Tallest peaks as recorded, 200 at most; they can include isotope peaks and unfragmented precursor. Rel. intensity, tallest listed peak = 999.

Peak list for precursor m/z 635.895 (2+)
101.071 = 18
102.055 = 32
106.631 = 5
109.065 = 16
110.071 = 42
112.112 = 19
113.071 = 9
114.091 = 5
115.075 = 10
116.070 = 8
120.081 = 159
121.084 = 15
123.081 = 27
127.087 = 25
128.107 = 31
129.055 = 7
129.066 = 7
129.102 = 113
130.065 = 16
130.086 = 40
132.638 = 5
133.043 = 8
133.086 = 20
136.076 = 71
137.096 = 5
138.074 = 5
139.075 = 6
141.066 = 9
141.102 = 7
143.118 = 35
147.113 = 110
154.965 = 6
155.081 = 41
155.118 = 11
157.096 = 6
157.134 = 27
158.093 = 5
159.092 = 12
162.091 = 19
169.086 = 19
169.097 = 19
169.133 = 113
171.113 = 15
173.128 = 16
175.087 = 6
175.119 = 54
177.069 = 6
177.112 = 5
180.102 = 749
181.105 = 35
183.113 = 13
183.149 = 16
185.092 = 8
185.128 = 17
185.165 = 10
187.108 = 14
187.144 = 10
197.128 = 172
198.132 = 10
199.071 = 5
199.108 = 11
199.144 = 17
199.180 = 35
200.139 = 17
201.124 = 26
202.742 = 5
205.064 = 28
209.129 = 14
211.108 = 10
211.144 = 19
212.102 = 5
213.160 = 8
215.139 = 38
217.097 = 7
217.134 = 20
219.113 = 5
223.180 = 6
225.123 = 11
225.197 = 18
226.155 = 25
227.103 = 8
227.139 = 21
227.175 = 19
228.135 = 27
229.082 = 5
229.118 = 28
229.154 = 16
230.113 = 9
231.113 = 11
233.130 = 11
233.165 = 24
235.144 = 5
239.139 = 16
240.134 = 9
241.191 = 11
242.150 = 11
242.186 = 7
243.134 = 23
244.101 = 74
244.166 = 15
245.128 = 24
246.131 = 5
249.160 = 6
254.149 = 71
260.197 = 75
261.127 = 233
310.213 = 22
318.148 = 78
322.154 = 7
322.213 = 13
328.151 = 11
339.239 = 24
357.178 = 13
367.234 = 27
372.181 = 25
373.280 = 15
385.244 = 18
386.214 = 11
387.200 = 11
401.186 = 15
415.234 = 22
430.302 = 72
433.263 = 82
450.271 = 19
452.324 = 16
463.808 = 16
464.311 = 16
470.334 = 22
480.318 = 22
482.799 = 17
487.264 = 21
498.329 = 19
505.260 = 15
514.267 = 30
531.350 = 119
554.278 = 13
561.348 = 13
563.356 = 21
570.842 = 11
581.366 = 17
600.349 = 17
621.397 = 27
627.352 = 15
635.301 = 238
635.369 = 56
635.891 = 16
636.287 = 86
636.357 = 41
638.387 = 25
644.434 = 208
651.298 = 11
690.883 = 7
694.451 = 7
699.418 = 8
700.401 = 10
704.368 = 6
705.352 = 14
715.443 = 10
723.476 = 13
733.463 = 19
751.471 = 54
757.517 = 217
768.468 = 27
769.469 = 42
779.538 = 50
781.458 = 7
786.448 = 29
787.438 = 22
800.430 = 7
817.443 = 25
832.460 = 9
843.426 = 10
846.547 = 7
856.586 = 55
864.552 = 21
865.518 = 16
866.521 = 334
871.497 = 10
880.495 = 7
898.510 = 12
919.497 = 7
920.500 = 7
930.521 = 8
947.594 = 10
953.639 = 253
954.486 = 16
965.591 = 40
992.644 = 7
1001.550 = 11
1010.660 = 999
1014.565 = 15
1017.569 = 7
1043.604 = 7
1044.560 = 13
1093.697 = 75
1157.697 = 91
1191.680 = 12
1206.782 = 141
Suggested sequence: LM(+15.99)GPVILTGILK (99%)
Formula: C59H107N13O15S
Theoretical neutral mass: 1269.7730 Da
Cleavages seen: 11 of 11
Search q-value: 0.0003
Labelled peaks: {"147.113": "y1", "260.197": "y2", "373.280": "y3", "430.302": "y4", "531.350": "y5", "644.434": "y6", "757.517": "y7", "856.586": "y8", "953.639": "y9", "1010.660": "y10", "1157.697": "y11", "261.127": "b2", "318.148": "b3", "514.267": "b5", "627.352": "b6", "898.510": "b9", "129.102": "y1-H2O", "130.086": "y1-NH3", "242.186": "y2-H2O", "992.644": "y10-H2O", "1093.697": "y11-CH4SO", "570.842": "y11-NH3++", "197.128": "b2-CH4SO", "254.149": "b3-CH4SO", "450.271": "b5-CH4SO", "563.356": "b6-CH4SO", "880.495": "b9-H2O", "947.594": "b10-CH4SO", "233.130": "a2", "635.891": "prec++", "310.213": "int PVI", "367.234": "int GPVI", "385.244": "int ILTG", "401.186": "int M(+15.99)GPV", "581.366": "int PVILTG", "198.132": "b2-CH4SO isotope"}

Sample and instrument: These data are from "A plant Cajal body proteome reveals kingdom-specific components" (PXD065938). Sample: Nicotiana benthamiana. Sample conditions: material: leaf nuclear fractions and isolated Cajal bodies; extract: fluorescence-activated sorted nuclei and particles, crosslink reversed; method: label-free, Orbitrap Exploris 480, top20 HCD; pooled peak list. The protease used was trypsin. The software merged each recognised isotope cluster into one peak at charge 1.